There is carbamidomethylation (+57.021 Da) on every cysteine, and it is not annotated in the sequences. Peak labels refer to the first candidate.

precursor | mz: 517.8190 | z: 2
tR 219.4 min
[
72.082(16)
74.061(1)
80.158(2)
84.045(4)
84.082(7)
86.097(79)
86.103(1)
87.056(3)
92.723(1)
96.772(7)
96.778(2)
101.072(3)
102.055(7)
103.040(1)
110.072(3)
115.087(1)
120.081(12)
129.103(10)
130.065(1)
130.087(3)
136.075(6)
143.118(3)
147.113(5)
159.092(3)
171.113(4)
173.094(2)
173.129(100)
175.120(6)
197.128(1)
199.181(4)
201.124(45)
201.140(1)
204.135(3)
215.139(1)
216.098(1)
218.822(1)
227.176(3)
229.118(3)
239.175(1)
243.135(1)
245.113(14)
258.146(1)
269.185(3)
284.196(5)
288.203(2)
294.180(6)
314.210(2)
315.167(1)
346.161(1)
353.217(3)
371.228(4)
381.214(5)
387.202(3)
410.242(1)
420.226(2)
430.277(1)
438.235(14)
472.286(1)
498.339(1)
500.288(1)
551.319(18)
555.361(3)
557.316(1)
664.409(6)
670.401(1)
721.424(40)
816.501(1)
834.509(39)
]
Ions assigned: 147.113 -> y1 +K, 294.180 -> y2 +F, 381.214 -> y3 +S, 438.235 -> y4 +G, 551.319 -> y5 +I, 664.409 -> y6 +I, 721.424 -> y7 +G, 834.509 -> y8 +L, 201.124 -> b2 +SL, 314.210 -> b3 +L, 371.228 -> b4 +G, 129.103 -> y1-H2O, 130.087 -> y1-NH3, 420.226 -> y4-H2O, 816.501 -> y8-H2O, 353.217 -> b4-H2O, 173.129 -> a2, 143.118 -> internal LG-CO, 171.113 -> internal LG, 199.181 -> internal LL-CO, 227.176 -> internal LL, 258.146 -> internal IGS, 284.196 -> internal LLG, 84.082 -> imm K-NH3, 86.097 -> imm L/I, 120.081 -> imm F
Putative IDs: {"SLLGIIGSFK": "very strong"}
Elemental formula: C49H83N11O13
Precursor error: +6.0 ppm
Share of listed intensity explained: 78%
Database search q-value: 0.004

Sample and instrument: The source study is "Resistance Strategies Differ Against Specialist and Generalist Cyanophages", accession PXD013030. Sample details: organism: Synechococcus; treatment: cyanophage infection. Enzyme used for proteolysis: trypsin. MS2 spectra: HCD, acquired on Q Exactive.